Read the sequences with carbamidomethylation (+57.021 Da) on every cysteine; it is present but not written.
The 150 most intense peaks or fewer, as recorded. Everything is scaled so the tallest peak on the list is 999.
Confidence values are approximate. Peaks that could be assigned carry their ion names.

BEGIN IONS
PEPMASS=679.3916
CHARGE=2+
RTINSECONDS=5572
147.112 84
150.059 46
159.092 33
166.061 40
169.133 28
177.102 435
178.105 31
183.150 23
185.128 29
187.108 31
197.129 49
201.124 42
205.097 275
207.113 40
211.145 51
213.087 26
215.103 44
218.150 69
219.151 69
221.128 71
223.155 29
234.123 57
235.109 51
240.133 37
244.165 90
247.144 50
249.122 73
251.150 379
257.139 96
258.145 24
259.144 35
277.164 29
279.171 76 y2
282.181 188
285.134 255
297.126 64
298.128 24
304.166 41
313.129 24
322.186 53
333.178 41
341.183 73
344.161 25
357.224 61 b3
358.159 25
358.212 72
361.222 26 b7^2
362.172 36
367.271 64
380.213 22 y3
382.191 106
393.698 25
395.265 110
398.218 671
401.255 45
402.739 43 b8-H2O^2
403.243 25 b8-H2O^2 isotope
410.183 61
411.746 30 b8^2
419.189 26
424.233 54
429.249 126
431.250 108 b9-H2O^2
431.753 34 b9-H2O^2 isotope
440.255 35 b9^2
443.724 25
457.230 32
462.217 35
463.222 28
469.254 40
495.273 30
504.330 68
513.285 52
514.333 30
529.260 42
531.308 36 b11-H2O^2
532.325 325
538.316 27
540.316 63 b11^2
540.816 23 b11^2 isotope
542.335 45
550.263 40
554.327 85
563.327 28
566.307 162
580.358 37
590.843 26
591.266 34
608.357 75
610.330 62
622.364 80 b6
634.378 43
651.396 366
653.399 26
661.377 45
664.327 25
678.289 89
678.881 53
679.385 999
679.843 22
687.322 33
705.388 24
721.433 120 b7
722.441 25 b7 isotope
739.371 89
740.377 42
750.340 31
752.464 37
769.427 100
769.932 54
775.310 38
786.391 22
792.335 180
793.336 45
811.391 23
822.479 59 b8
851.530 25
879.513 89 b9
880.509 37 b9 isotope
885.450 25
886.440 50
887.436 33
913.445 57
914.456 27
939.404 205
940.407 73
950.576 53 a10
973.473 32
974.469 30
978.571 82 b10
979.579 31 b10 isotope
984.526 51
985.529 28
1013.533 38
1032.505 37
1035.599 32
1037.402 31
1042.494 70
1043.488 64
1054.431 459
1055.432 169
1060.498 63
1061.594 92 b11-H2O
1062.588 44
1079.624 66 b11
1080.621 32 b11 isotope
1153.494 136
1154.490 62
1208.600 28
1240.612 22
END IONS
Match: RTVPPAVTGVTFL, probability 0.70; anything else, probability 0.30
Precursor neutral mass: 1356.769 Da

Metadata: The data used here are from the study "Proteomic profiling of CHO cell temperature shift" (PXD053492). The sample under study is from Cricetulus griseus. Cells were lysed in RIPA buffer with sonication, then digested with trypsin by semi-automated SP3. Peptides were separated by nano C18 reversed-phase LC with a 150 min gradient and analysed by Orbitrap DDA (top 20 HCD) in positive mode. Sample details: strain: CHO-K1 (monoclonal antibody producing); material: cells; medium: SFM-II; treatment: 37 °C (no shift). Peptides were generated by digestion with trypsin. Spectra were recorded on Orbitrap Eclipse using HCD fragmentation.